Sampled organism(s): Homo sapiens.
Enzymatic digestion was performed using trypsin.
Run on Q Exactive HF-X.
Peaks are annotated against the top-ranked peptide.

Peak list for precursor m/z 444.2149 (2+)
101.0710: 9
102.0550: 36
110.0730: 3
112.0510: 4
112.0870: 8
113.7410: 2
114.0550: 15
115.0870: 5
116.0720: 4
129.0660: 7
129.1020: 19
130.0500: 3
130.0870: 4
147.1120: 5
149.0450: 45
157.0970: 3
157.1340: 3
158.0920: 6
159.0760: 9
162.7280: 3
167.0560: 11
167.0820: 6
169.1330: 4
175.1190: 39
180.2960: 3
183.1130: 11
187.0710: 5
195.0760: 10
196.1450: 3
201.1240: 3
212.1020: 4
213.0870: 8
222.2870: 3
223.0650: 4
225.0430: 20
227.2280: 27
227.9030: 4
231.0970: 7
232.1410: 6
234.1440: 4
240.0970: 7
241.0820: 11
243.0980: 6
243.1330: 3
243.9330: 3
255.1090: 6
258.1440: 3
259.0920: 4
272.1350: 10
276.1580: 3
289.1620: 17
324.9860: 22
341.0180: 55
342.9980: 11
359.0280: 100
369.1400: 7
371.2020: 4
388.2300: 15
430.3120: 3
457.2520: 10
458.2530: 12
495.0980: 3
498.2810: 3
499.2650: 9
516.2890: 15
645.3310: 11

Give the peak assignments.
{"175.1190": "y1", "289.1620": "y2", "388.2300": "y3", "516.2890": "y4", "645.3310": "y5", "114.0550": "b1", "243.0980": "b2", "158.0920": "y1-NH3", "272.1350": "y2-NH3", "371.2020": "y3-NH3", "498.2810": "y4-H2O", "499.2650": "y4-NH3", "101.0710": "imm Q", "102.0550": "imm E", "112.0870": "imm R-NH3"}

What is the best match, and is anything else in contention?
[Acetyl]-AEEQVNR
Estimated probability: 99%
Runners-up: -

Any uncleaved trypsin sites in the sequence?
No missed sites.